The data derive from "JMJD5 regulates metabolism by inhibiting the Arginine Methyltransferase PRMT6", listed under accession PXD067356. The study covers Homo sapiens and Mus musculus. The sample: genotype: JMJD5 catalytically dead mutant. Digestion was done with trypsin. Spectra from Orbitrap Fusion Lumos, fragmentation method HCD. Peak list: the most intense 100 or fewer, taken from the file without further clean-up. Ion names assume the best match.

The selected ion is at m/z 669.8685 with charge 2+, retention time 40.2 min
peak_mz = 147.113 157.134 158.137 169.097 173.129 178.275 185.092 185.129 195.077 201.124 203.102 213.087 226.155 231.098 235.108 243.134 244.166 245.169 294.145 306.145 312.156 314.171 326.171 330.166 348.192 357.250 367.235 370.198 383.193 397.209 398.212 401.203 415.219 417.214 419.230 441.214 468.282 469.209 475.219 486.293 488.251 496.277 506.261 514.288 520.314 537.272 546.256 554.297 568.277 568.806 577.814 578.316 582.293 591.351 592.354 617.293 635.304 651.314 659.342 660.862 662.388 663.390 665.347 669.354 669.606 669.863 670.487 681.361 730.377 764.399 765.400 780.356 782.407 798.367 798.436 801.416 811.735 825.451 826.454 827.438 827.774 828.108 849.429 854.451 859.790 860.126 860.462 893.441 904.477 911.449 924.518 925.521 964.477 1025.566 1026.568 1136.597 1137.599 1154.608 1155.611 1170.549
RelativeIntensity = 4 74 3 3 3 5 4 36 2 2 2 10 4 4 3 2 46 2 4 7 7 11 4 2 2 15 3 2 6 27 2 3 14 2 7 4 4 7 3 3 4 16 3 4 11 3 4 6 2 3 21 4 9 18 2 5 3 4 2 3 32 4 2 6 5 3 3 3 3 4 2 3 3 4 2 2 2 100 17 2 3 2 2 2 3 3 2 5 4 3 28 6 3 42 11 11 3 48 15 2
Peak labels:
y1 +K	147.113
y2 +P	244.166
y3 +L	357.250
y4 +Y	520.314
y5 +A	591.351
y6 +A	662.388
y7 +Y	825.451
y8 +V	924.518
y9 +T	1025.566
y10 +E	1154.608
y10²⁺	577.814
b2 +AI	185.129
b3 +E	314.171
b4 +T	415.219
b5 +V	514.288
y2-H2O	226.155
y10-H2O	1136.597
y10-H2O²⁺	568.806
b4-H2O	397.209
b5-H2O	496.277
b6-H2O	659.342
b7-H2O	730.377
b8-H2O	801.416
b9-H2O	964.477
a2	157.134
a5	486.293
precursor-H2O²⁺	660.862
internal TV-CO	173.129
internal TV	201.124
internal ET-CO	203.102
internal ET-H2O	213.087
internal ET	231.098
internal YA	235.108
internal IE	243.134
internal YAA	306.145
internal ETV-H2O	312.156
internal ETV	330.166
internal AYL	348.192
internal AAYL	419.230
internal YAAY	469.209
a2 13C	158.137
y2 13C	245.169
b4-H2O 13C	398.212
y10²⁺ 13C	578.316
y5 13C	592.354
y6 13C	663.390
y7 13C	826.454
y8 13C	925.521
y9 13C	1026.568
y10-H2O 13C	1137.599
y10 13C	1155.611
Candidates:
- AIETVYAAYLPK: 99%
PTMs: none
Chemical formula: C64H99N13O18
Monoisotopic mass: 1337.7231 Da
Backbone bonds with an ion: 10 of 11
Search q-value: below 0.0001
Measured neutral mass: 1337.722 Da
Order taken from the database: A1-I2